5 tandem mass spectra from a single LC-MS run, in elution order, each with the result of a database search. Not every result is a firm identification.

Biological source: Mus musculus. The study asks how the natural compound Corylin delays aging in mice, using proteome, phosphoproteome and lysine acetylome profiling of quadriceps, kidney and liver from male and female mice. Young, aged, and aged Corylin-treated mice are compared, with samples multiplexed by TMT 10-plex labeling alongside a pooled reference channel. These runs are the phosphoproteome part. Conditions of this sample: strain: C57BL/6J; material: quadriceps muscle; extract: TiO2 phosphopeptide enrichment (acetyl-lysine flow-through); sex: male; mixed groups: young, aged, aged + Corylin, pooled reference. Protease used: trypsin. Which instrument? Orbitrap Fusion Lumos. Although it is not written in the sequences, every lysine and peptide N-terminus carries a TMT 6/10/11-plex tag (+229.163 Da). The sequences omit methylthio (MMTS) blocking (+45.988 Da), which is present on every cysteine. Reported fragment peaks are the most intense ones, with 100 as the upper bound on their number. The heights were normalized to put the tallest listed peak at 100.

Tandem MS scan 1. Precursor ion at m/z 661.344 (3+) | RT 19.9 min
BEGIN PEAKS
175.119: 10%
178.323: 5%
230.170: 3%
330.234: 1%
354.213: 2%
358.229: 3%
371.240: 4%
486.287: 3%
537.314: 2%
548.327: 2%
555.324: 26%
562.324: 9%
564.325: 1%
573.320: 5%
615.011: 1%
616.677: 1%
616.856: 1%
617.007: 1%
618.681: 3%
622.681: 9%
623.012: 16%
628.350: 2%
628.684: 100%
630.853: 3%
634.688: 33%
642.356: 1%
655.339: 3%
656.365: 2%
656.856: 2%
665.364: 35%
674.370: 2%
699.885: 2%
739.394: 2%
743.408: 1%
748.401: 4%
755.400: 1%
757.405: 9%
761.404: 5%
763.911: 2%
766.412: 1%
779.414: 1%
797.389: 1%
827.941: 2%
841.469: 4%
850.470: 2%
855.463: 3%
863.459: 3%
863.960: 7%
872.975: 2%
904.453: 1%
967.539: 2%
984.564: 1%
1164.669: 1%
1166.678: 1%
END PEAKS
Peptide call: QQSPSPIRHS[Phospho]PSPVR
Reliability: 0.98
Competing matches: none in contention
Source protein: Titin (Ttn, A2ASS6); Organism: Mus musculus
Fragment assignments:
- 175.12: y1
- 371.24: y3
- 555.32: y5
- 358.23: b1
- 486.29: b2
- 573.32: b3
- 757.41: b5
- 967.54: b7
- 562.32: b8(2+)
- 630.85: b9(2+)
- 904.45: b14(2+)
- 354.21: y3-NH3
- 537.31: y5-H2O
- 761.40: y7-H3PO4
- 564.33: y10-H3PO4(2+)
- 656.37: y12-H3PO4(2+)
- 699.89: y13-H3PO4(2+)
- 763.91: y14-H3PO4(2+)
- 739.39: b5-H2O
- 665.36: b10-H3PO4(2+)
- 797.39: b12-H2O(2+)
- 855.46: b14-H3PO4(2+)
- 330.23: a1
- 628.68: parent-H3PO4(3+)
- 655.34: parent-H2O(3+)
- 230.17: cleaved tag

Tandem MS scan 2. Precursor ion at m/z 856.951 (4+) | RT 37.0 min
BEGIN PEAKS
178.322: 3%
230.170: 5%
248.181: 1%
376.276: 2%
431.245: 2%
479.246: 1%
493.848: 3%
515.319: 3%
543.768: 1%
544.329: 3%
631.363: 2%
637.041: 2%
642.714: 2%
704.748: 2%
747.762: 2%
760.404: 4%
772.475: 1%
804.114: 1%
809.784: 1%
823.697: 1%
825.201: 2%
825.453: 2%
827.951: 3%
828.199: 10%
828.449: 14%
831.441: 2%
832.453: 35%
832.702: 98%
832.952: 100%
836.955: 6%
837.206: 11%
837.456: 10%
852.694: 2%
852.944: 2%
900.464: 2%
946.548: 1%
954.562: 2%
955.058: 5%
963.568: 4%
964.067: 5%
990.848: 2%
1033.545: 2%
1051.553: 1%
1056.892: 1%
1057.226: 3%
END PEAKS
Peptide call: GGSISEAS[Phospho]GEESVPLGDRGSQEKPRK
Reliability: 0.80
Competing matches: GGSISEASGEES[Phospho]VPLGDRGSQEKPRK [0.05]
These differ only in where the modification sits.
Source protein: Junctional sarcoplasmic reticulum protein 1 (Jsrp1, Q3MI48); Organism: Mus musculus
Fragment assignments for the leading candidate:
- 376.28: y1
- 493.85: y4(2+)
- 772.48: y9(2+)
- 515.32: y9(3+)
- 963.57: y13(2+)
- 642.71: y13(3+)
- 704.75: y15(3+)
- 747.76: y16(3+)
- 809.78: y18(3+)
- 431.25: b3
- 544.33: b4
- 631.36: b5
- 760.40: b6
- 831.44: b7
- 954.56: y13-H2O(2+)
- 955.06: y13-NH3(2+)
- 900.46: b8-H3PO4
- 832.45: parent-H3PO4(4+)
- 852.69: parent-NH3(4+)
- 230.17: cleaved tag
- 832.70: parent-H3PO4(4+) isotope
- 832.95: parent-H3PO4(4+) 2nd isotope
- 852.94: parent-NH3(4+) isotope
- 964.07: y13(2+) isotope

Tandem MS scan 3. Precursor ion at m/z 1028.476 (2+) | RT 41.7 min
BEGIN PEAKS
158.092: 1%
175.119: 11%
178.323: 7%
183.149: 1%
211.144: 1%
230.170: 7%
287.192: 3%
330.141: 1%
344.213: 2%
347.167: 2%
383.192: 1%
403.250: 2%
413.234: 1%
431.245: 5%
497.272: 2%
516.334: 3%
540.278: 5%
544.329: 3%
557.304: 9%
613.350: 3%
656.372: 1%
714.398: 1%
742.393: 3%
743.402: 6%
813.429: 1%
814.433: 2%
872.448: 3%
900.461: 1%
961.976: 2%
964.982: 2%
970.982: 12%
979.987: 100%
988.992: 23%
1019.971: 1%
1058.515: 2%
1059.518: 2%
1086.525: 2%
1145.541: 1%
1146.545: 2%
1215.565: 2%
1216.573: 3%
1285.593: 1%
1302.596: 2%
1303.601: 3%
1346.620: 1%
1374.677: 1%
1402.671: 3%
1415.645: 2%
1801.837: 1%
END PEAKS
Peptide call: GGSIS[Phospho]EASGEESVPLGDR
Reliability: 0.99
Competing matches: none in contention
Source protein: Junctional sarcoplasmic reticulum protein 1 (Jsrp1, Q3MI48); Organism: Mus musculus
Fragment assignments:
- 175.12: y1
- 347.17: y3
- 557.30: y5
- 656.37: y6
- 743.40: y7
- 872.45: y8
- 1058.52: y10
- 1145.54: y11
- 1216.57: y12
- 287.19: b1
- 344.21: b2
- 431.25: b3
- 544.33: b4
- 158.09: y1-NH3
- 330.14: y3-NH3
- 540.28: y5-NH3
- 413.23: b3-H2O
- 613.35: b5-H3PO4
- 742.39: b6-H3PO4
- 813.43: b7-H3PO4
- 900.46: b8-H3PO4
- 1086.53: b10-H3PO4
- 1215.57: b11-H3PO4
- 1302.60: b12-H3PO4
- 403.25: a3
- 516.33: a4
- 1019.97: parent-NH3(2+)
- 383.19: internal-PLGD
- 230.17: cleaved tag
- 1146.55: y11 isotope
- 1303.60: b12-H3PO4 isotope

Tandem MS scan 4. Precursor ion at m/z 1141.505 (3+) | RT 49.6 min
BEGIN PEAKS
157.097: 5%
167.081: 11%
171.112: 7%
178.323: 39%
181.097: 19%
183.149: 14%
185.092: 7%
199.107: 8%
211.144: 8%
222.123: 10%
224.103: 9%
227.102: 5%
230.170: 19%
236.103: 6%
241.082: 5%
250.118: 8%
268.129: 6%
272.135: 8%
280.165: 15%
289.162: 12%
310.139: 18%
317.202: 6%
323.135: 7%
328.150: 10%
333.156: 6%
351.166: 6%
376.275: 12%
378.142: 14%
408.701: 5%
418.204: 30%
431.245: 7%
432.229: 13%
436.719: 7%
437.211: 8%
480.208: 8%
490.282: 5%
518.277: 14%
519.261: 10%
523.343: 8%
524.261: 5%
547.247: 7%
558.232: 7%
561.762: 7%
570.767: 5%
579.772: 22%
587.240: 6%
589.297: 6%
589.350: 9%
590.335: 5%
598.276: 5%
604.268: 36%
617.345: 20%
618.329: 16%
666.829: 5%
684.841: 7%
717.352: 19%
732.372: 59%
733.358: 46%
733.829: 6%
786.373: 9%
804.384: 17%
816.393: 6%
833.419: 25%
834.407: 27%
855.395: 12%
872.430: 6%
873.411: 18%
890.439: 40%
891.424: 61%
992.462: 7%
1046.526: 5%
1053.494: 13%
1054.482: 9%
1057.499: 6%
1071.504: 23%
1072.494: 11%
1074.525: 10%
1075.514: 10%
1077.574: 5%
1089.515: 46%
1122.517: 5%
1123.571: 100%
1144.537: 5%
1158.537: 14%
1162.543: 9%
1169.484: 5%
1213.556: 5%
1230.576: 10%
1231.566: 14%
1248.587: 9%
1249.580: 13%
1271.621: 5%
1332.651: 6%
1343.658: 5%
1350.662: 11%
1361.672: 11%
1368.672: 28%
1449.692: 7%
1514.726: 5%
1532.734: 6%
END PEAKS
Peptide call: SNSVDTGPSSSLST[Phospho]PTEPLS[Phospho]PTSSLGEERN
Reliability: 0.50
Competing matches: SNSVDTGPSSSLSTPT[Phospho]EPLS[Phospho]PTSSLGEERN [0.25]; SNSVDTGPSSSLS[Phospho]TPTEPLS[Phospho]PTSSLGEERN [0.20]
These differ only in where the modification sits.
Source protein: Glycogen [starch] synthase, muscle (Gys1, Q9Z1E4); Organism: Mus musculus
Fragment assignments for the leading candidate:
- 289.16: y2
- 418.20: y3
- 547.25: y4
- 604.27: y5
- 717.35: y6
- 804.38: y7
- 891.42: y8
- 992.46: y9
- 1089.52: y10
- 733.83: y13(2+)
- 317.20: b1
- 431.25: b2
- 518.28: b3
- 617.35: b4
- 732.37: b5
- 833.42: b6
- 890.44: b7
- 1074.53: b9
- 1248.59: b11
- 1361.67: b12
- 272.14: y2-NH3
- 587.24: y5-NH3
- 786.37: y7-H2O
- 437.21: y8-H2O(2+)
- 1071.50: y10-H2O
- 1072.49: y10-NH3
- 1158.54: y11-H3PO4
- 579.77: y11-H3PO4(2+)
- 1271.62: y12-H3PO4
- 1368.67: y13-H3PO4
- 684.84: y13-H3PO4(2+)
- 816.39: b6-NH3
- 872.43: b7-H2O
- 873.41: b7-NH3
- 1057.50: b9-NH3
- 1144.54: b10-NH3
- 1230.58: b11-H2O
- 1231.57: b11-NH3
- 1343.66: b12-H2O
- 490.28: a3
- 589.35: a4
- 1046.53: a9
- 157.10: internal-PS-CO
- 167.08: internal-PS-H2O
- 171.11: internal-LG
- 181.10: internal-PT-H2O
- 183.15: internal-PL-CO
- 185.09: internal-PS
- 199.11: internal-PT
- 211.14: internal-PL
- 227.10: internal-EP
- 310.14: internal-PTE-H2O
- 328.15: internal-PTE
- 378.14: internal-PLS[Phospho]
- 230.17: cleaved tag
- 1249.58: b11 isotope

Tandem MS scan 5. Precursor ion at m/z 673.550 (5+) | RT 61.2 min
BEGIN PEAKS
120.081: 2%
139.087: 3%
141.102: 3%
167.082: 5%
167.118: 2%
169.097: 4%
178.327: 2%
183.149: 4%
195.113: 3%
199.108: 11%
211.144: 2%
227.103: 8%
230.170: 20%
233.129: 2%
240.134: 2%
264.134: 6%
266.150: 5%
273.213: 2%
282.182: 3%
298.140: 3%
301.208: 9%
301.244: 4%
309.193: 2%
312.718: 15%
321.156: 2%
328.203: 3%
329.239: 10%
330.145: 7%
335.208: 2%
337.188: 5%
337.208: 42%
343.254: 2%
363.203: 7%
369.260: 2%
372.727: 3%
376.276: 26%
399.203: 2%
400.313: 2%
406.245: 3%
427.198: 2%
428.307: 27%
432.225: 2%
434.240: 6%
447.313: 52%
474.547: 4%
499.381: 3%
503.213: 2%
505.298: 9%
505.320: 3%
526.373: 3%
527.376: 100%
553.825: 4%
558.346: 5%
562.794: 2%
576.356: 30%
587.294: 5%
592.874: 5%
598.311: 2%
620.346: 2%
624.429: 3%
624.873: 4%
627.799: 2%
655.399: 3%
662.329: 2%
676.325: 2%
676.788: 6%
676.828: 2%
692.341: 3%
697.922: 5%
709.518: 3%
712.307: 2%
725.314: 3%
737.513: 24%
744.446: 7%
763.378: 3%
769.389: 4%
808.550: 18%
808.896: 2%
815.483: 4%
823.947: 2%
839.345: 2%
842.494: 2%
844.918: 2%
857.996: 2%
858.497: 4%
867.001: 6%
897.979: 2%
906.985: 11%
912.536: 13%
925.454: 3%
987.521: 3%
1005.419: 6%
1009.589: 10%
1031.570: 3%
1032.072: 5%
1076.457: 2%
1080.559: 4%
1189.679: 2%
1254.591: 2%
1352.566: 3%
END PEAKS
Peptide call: VVVPIAPTYRS[Phospho]PGPS[Phospho]PYSPPPAAPEAK
Reliability: 0.40
Competing matches: VVVPIAPTYRS[Phospho]PGPSPYS[Phospho]PPPAAPEAK [0.35]; VVVPIAPTYRS[Phospho]PGPSPY[Phospho]SPPPAAPEAK [0.05]; VVVPIAPT[Phospho]YRSPGPS[Phospho]PYSPPPAAPEAK [0.05]
These differ only in where the modification sits.
Source protein: Proline-rich protein 33 (Prr33, Q8C494); Organism: Mus musculus
Fragment assignments for the leading candidate:
- 376.28: y1
- 447.31: y2
- 576.36: y3
- 337.21: y4(2+)
- 744.45: y5
- 372.73: y5(2+)
- 815.48: y6
- 912.54: y7
- 1009.59: y8
- 505.30: y8(2+)
- 553.83: y9(2+)
- 329.24: b1
- 428.31: b2
- 527.38: b3
- 624.43: b4
- 737.51: b5
- 808.55: b6
- 823.95: b13(2+)
- 558.35: y3-H2O
- 655.40: y4-H2O
- 328.20: y4-H2O(2+)
- 697.92: b11-H3PO4(2+)
- 906.99: b15-H3PO4(2+)
- 1080.56: b18-H3PO4(2+)
- 301.24: a1
- 400.31: a2
- 499.38: a3
- 709.52: a5
- 141.10: internal-AP-CO
- 167.12: internal-PP-CO
- 169.10: internal-AP
- 183.15: internal-PI-CO
- 195.11: internal-PP
- 199.11: internal-PT
- 211.14: internal-PI
- 227.10: internal-PE
- 240.13: internal-PAA
- 266.15: internal-PPA
- 282.18: internal-PIA
- 298.14: internal-APE
- 337.19: internal-PPAA
- 363.20: internal-PPPA
- 434.24: internal-PPPAA
- 230.17: cleaved tag